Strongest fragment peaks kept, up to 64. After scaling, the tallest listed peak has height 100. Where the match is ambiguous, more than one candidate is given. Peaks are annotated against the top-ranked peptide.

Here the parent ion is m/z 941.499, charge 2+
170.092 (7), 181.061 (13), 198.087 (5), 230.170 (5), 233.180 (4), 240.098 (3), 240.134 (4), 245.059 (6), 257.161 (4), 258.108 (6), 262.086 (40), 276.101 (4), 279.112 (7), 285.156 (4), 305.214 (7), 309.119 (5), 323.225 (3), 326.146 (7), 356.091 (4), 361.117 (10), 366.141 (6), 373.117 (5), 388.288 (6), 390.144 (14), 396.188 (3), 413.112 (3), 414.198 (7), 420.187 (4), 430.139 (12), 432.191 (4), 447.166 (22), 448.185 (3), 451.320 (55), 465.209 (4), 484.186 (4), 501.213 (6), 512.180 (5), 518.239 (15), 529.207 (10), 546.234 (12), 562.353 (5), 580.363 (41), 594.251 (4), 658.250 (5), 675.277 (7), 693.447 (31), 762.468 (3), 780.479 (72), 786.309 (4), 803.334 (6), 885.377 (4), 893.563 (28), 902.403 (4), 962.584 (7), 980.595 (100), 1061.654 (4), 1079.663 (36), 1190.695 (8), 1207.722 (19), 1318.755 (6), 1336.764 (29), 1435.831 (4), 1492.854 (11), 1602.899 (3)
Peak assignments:
  451.32 y1
  580.36 y2
  693.45 y3
  780.48 y4
  893.56 y5
  980.60 y6
  1079.66 y7
  1207.72 y8
  1336.76 y9
  1435.83 y10
  1492.85 y11
  262.09 b2
  390.14 b3
  447.17 b4
  546.23 b5
  675.28 b6
  803.33 b7
  902.40 b8
  562.35 y2-H2O
  762.47 y4-H2O
  962.58 y6-H2O
  1061.65 y7-H2O
  1190.70 y8-NH3
  1318.76 y9-H2O
  1602.90 y12-H2O
  198.09 b2-CH4SO
  245.06 b2-NH3
  326.15 b3-CH4SO
  373.12 b3-NH3
  430.14 b4-NH3
  529.21 b5-NH3
  658.25 b6-NH3
  786.31 b7-NH3
  885.38 b8-NH3
  518.24 a5
  240.10 EQ-H2O internal
  258.11 EQ internal
  276.10 M[Oxidation]Q internal
  285.16 QGV internal
  414.20 QGVE internal
  432.19 M[Oxidation]QGV internal
  305.21 intact tag
Proposed peptide: NM[Oxidation]QGVEQVSLSLEK[TMTpro] - near certain, 99%
Modifications: oxidation on M2 and a TMTpro tag on K14 | Elemental formula: C73[13C]7H137N19[15N]2O28S | Calculated mass: 1880.9838 Da | Share of listed intensity explained: 85% | Backbone bonds with an ion: 12 of 13 | Species: Python bivittatus | Measured neutral mass: 1880.983 Da | Order not fixed by the main ion series: N1-M2

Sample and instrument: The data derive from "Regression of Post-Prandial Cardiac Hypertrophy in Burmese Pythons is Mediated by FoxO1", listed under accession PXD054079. Species of origin: Python bivittatus. Conditions of this sample: material: heart ventricle tissue; mixed: pooled feeding timepoints (TMT multiplex). Protease for the digest: trypsin. The instrument in this experiment was Q Exactive HF-X. Fragment peaks have been charge-reduced to 1+ wherever their charge could be determined.